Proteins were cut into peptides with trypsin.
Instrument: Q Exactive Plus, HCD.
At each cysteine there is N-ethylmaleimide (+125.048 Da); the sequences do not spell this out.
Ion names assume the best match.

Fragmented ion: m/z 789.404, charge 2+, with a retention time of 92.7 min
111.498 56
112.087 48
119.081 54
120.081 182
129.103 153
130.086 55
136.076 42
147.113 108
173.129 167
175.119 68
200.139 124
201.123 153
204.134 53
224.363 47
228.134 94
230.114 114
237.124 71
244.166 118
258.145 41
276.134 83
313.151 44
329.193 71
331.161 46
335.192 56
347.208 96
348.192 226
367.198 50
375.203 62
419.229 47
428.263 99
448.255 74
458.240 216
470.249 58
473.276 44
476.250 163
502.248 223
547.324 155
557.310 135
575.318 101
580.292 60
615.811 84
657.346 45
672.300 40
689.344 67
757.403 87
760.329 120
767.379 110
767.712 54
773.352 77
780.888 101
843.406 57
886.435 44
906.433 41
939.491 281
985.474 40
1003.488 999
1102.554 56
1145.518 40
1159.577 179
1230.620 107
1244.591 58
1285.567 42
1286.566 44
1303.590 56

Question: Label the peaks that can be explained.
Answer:
- 120.081: Imm-F
- 129.103: y1-H2O+
- 130.086: y1-NH3+
- 147.113: y1+
- 173.129: a2+
- 201.123: b2+
- 228.134: AGV internal
- 244.166: y2+
- 276.134: FAG internal
- 348.192: b3+
- 375.203: FAGV internal
- 419.229: b4+
- 448.255: a5+
- 458.240: b5-H2O+
- 470.249: y9-CH4SO++
- 476.250: b5+
- 502.248: y9++
- 547.324: a6+
- 557.310: b6-H2O+
- 575.318: b6+
- 580.292: y11++
- 615.811: y12++
- 657.346: y13-CH4SO++
- 689.344: y13++
- 757.403: p-CH4SO++
- 780.888: p-NH3++
- 906.433: b9+
- 939.491: y9-CH4SO+
- 985.474: y9-H2O+
- 1003.488: y9+
- 1102.554: y10+
- 1159.577: y11+
- 1230.620: y12+

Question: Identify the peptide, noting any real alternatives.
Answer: SLFAGVPSM(+15.99)GENKPK
Probability correct: 99%

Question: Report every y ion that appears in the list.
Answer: y1, y2, y9, y10, y11, y12 and y13.

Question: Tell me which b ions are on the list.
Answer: b2, b3, b4, b5, b6 and b9.

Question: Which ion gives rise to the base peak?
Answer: The identity of the m/z 1003.488 peak is y9+: the last 9 residues (PSMGENKPK), charge 1+.

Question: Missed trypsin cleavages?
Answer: Zero.